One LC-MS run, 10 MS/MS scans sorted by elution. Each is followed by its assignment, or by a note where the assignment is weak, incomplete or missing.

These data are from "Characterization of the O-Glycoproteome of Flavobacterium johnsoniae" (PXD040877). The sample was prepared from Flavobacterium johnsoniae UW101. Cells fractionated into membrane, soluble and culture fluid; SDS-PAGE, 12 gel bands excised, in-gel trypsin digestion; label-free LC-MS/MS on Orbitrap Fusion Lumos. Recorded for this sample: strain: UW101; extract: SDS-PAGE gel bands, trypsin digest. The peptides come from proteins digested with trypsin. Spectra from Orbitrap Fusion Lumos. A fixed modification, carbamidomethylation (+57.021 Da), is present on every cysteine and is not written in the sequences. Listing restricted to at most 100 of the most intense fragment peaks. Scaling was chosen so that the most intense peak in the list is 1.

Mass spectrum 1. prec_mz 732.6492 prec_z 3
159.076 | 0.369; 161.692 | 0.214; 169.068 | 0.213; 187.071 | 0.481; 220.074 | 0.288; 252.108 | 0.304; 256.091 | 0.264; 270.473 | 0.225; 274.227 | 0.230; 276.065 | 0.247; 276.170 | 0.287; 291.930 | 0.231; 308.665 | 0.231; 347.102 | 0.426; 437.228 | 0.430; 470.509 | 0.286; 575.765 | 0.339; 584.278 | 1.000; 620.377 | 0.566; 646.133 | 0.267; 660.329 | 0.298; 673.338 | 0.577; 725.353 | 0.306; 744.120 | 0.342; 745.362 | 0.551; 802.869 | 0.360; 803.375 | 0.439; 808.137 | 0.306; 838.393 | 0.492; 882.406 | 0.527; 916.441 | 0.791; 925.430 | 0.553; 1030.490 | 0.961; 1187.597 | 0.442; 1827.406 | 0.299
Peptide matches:
1) ADCSSADGSSAGGHW[Oxidation]NPTFKK (prob. 35%)
Peak annotations:
  159.076 a2
  187.071 b2
  252.108 int. GGH
  347.102 b3
  620.377 y5
  673.338 y12++
  745.362 y14++
  802.869 y15++
  803.375 y15++ iso1
  838.393 y16++
  925.430 y18++
  1187.597 y10

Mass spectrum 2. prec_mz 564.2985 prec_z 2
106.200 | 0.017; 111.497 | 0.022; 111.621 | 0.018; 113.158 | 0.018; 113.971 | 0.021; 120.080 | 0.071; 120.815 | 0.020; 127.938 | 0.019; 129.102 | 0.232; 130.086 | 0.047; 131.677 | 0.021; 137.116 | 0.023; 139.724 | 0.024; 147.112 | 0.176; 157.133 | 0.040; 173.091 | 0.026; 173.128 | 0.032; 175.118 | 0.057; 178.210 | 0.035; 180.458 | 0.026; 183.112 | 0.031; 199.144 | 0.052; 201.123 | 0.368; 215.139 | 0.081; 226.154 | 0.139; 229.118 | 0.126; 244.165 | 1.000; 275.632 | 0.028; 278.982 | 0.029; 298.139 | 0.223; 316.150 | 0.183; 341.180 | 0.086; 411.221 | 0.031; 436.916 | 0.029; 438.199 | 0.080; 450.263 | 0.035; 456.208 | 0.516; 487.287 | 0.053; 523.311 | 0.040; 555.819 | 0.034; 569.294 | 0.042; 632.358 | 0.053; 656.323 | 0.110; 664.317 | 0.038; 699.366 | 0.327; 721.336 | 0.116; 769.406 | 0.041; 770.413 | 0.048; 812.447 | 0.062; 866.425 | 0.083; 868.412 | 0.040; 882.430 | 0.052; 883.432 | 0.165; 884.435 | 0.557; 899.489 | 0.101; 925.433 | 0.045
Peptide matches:
1) DLSLPDKDPK (prob. 99%)
PTMs: none; Intensity explained: 73%; Order taken from the database: D1-L2, P5-D6
Peak annotations:
  129.102 y1-H2O
  130.086 y1-NH3
  147.112 y1
  201.123 a2
  226.154 y2-H2O
  229.118 b2
  244.165 y2
  298.139 b3-H2O
  316.150 b3
  341.180 y3-H2O
  411.221 b4-H2O
  456.208 int. PDKD
  487.287 y4
  699.366 y6
  769.406 b7
  812.447 y7
  866.425 b8-H2O
  884.435 b8
  899.489 y8

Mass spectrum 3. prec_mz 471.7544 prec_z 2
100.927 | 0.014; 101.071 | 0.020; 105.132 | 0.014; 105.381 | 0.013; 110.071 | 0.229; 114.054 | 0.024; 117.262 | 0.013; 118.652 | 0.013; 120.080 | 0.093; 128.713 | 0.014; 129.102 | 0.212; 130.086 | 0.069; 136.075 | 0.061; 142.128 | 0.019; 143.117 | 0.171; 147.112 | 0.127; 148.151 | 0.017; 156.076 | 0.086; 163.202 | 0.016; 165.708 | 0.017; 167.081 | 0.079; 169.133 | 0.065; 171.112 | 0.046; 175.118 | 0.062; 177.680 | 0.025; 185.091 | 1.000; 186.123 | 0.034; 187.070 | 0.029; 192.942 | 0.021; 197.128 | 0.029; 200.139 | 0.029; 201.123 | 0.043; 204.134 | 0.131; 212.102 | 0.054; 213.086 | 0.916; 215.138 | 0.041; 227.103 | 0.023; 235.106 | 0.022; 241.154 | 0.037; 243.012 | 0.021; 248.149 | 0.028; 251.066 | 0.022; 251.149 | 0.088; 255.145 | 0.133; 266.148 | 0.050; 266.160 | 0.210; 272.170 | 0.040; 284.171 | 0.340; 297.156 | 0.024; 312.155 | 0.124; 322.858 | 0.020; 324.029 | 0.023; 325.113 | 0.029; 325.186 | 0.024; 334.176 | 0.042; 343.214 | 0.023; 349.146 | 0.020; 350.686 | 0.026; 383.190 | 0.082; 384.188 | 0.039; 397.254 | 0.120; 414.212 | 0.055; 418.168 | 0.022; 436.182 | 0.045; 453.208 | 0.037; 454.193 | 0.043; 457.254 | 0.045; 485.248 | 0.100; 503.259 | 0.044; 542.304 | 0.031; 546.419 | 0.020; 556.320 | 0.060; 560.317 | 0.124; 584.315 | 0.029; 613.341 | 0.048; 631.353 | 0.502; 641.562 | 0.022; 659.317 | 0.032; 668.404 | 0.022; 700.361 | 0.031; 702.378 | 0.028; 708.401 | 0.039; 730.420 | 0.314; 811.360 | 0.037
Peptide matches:
1) [Delta:H(2)C(2)]-DAVAYLHK (prob. 90%)
PTMs: an acetaldehyde adduct on the N-terminus; Intensity explained: 70%; Order taken from the database: D1-A2
Peak annotations:
  110.071 immonium H
  114.054 a1
  129.102 y1-H2O
  130.086 y1-NH3
  136.075 immonium Y
  143.117 int. AV-CO
  147.112 y1
  171.112 int. AV
  185.091 a2
  213.086 b2
  235.106 int. AY
  251.149 int. LH
  266.160 y2-H2O
  284.171 y2
  312.155 b3
  334.176 int. VAY
  383.190 b4
  397.254 y3
  414.212 int. YLH
  485.248 int. AYLH
  542.304 y4-H2O
  560.317 y4
  631.353 y5
  730.420 y6

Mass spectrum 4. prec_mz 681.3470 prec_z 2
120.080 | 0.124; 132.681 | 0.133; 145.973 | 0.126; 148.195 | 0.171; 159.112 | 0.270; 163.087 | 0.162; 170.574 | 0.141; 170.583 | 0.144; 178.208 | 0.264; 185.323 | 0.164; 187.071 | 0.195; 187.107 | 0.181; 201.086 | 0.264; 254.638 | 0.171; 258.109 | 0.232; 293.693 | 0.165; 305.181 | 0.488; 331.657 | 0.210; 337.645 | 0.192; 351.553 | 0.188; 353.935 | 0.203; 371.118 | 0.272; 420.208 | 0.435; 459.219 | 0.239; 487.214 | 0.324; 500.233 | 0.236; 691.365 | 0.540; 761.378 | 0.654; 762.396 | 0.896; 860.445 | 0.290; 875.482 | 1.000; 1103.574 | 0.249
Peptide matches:
1) TGDNVIAGTIN[Deamidated]GTK (prob. 90%)
PTMs: deamidation on N11; Intensity explained: 45%; Order taken from the database: T1-V5, G8-I10, G12-K14
Peak annotations:
  305.181 y3
  371.118 b4-NH3
  420.208 y4
  459.219 a5
  487.214 b5
  691.365 y7
  762.396 y8
  875.482 y9

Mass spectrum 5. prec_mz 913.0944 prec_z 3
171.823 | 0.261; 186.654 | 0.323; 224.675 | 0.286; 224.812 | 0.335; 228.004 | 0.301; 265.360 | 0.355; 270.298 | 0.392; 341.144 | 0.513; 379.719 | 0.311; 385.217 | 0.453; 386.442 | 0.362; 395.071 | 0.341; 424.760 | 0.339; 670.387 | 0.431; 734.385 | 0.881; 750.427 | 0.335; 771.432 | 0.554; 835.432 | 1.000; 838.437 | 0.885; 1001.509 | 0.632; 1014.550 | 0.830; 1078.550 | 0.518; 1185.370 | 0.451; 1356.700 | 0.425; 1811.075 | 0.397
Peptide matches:
1) KQQPDQIYN[Deamidated]GANDDASGVTAVAQM[Oxidation]AK (prob. 40%)
2) KQQPDQIYNGAN[Deamidated]DDASGVTAVAQM[Oxidation]AK (prob. 20%)
Peak annotations under the best match:
  341.144 int. QPD
  385.217 b3
  670.387 y7-CH4SO
  734.385 y7
  771.432 y8-CH4SO
  835.432 y8
  838.437 b7
  1001.509 b8
  1014.550 y11-CH4SO
  1078.550 y11

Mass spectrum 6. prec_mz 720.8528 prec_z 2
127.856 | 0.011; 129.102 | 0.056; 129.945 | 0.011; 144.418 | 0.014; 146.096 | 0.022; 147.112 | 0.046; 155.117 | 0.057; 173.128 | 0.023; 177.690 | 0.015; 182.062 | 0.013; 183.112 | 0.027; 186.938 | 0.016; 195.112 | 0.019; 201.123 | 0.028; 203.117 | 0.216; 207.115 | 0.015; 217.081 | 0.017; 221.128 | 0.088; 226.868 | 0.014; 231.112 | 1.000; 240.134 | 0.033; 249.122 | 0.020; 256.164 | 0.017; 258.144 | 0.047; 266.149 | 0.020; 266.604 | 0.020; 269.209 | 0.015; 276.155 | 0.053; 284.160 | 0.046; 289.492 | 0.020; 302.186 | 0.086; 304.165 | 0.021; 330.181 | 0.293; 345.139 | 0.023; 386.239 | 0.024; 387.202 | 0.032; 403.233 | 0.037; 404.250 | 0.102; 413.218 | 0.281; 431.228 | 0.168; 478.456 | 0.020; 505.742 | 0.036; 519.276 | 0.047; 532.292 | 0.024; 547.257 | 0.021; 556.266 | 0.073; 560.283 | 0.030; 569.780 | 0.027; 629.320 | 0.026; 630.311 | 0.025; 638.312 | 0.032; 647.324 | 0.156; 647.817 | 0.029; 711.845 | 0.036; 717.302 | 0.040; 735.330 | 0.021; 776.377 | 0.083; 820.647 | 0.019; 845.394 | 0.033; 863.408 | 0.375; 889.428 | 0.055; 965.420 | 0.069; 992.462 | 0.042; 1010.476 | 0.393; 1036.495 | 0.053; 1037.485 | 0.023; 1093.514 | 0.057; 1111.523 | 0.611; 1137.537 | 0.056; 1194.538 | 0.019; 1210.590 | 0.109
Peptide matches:
1) [Delta:H(2)C(2)]-FGVTFSEQDKEK (prob. 90%)
PTMs: an acetaldehyde adduct on the N-terminus; Intensity explained: 82%; Order taken from the database: F1-G2, E7-Q8
Peak annotations:
  129.102 y1-H2O
  146.096 a1
  147.112 y1
  173.128 int. VT-CO
  183.112 int. VT-H2O
  201.123 int. VT
  203.117 a2
  217.081 int. SE
  221.128 int. TF-CO
  231.112 b2
  249.122 int. TF
  258.144 y2-H2O
  276.155 y2
  302.186 a3
  330.181 b3
  345.139 int. SEQ
  386.239 y3-H2O
  403.233 a4
  404.250 y3
  413.218 b4-H2O
  431.228 b4
  505.742 y8++
  519.276 y4
  547.257 y9-H2O++
  556.266 y9++
  560.283 b5-H2O
  629.320 y5-H2O
  630.311 y5-NH3
  711.845 prec-H2O++
  776.377 y6
  845.394 y7-H2O
  863.408 y7
  992.462 y8-H2O
  1010.476 y8
  1093.514 y9-H2O
  1111.523 y9
  1210.590 y10

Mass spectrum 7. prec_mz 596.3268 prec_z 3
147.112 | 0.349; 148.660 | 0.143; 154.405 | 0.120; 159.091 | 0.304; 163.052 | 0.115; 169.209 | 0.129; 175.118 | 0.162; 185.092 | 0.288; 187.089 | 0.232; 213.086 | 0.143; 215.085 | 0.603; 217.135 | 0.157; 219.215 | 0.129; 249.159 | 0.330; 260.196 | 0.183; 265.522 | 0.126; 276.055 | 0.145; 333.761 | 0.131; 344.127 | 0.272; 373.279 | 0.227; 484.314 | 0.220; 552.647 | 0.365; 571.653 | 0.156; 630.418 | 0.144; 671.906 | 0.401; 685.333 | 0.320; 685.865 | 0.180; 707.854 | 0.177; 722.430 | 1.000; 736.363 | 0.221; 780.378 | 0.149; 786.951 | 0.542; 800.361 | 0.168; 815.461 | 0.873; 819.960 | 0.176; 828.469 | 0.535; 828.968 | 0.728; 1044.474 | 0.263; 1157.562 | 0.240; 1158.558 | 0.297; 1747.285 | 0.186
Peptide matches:
1) [Delta:H(2)C(2)]-MGETSGRLDAIKEILK (prob. 85%)
PTMs: an acetaldehyde adduct on the N-terminus; Intensity explained: 52%; Order taken from the database: S5-A10, K12-E13
Peak annotations:
  147.112 y1
  187.089 a2
  215.085 b2
  260.196 y2
  344.127 b3
  373.279 y3
  484.314 y4-H2O
  630.418 y5
  671.906 y12++
  707.854 b13++
  722.430 y13++
  786.951 y14++
  815.461 y15++
  1044.474 b10
  1157.562 b11
  1158.558 b11 iso1

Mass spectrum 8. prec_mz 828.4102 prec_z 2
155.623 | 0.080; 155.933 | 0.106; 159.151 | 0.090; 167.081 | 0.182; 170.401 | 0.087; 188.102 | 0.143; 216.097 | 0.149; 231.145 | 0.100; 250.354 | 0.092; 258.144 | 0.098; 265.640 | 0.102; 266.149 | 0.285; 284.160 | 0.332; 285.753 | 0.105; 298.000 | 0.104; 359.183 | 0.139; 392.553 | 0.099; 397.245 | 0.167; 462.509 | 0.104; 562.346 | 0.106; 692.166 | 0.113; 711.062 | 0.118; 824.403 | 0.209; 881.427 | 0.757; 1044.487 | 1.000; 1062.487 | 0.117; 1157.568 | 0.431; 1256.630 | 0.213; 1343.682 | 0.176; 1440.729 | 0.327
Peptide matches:
1) NTPSVLYGGVGFSW[Oxidation]R (prob. 65%)
Peak annotations:
  188.102 a2
  216.097 b2
  266.149 int. PSV-H2O
  284.160 int. PSV
  359.183 y2-H2O
  397.245 int. PSVL
  824.403 y7
  881.427 y8
  1044.487 y9
  1157.568 y10
  1256.630 y11
  1343.682 y12
  1440.729 y13

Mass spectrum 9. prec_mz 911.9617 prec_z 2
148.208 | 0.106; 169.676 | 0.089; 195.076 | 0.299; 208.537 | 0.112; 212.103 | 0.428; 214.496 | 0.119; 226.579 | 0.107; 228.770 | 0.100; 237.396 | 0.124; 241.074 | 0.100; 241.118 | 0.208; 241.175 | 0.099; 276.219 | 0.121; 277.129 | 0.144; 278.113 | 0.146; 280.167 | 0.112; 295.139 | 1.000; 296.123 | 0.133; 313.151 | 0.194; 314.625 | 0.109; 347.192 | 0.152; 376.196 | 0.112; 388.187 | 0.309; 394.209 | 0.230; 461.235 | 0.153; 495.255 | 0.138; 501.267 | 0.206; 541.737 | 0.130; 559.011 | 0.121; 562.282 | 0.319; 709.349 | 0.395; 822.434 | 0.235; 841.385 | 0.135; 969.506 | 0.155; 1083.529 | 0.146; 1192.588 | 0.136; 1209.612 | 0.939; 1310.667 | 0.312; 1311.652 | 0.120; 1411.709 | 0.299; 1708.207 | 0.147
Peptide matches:
1) NPTVTTPE[Methyl]FLFTNAEK (prob. 90%)
PTMs: methylation on E8; Intensity explained: 71%; Order taken from the database: N1-P2, P7-E8, A14-K16
Peak annotations:
  195.076 b2-NH3
  212.103 b2
  241.118 int. PE[Methyl]
  295.139 b3-H2O
  296.123 b3-NH3
  313.151 b3
  347.192 y3
  388.187 int. PE[Methyl]F
  394.209 b4-H2O
  461.235 y4
  495.255 b5-H2O
  501.267 int. PE[Methyl]FL
  562.282 y5
  709.349 y6
  822.434 y7
  969.506 y8
  1192.588 y10-NH3
  1209.612 y10
  1310.667 y11
  1411.709 y12

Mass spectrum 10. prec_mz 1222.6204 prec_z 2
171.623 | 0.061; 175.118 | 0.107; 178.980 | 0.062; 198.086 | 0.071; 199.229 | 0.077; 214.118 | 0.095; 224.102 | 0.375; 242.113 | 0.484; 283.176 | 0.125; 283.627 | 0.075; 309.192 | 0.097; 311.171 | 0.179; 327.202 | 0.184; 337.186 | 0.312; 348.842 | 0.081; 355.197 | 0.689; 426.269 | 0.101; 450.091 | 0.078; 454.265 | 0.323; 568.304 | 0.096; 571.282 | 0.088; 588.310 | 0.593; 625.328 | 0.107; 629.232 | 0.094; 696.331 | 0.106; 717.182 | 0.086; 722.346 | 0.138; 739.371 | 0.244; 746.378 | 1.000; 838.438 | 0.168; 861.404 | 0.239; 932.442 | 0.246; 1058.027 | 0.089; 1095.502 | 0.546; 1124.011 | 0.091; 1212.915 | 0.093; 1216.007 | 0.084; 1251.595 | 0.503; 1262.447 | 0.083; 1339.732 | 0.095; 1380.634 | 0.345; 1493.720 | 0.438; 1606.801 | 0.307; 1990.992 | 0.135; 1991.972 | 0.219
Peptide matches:
1) [Delta:H(2)C(2)]-NTLVNGGGVILEGVYADGTPNTTR (prob. 90%)
PTMs: an acetaldehyde adduct on the N-terminus; Intensity explained: 80%; Order taken from the database: N1-T2, G13-V14, G18-T19, P20-T23
Peak annotations:
  175.118 y1
  214.118 a2
  224.102 b2-H2O
  242.113 b2
  327.202 a3
  337.186 b3-H2O
  355.197 b3
  426.269 a4
  454.265 b4
  568.304 b5
  571.282 y5-NH3
  588.310 y5
  625.328 b6
  722.346 b8-NH3
  739.371 b8
  746.378 y7
  838.438 b9
  861.404 y8
  932.442 y9
  1095.502 y10
  1251.595 y12
  1380.634 y13
  1493.720 y14
  1606.801 y15
  1990.992 y20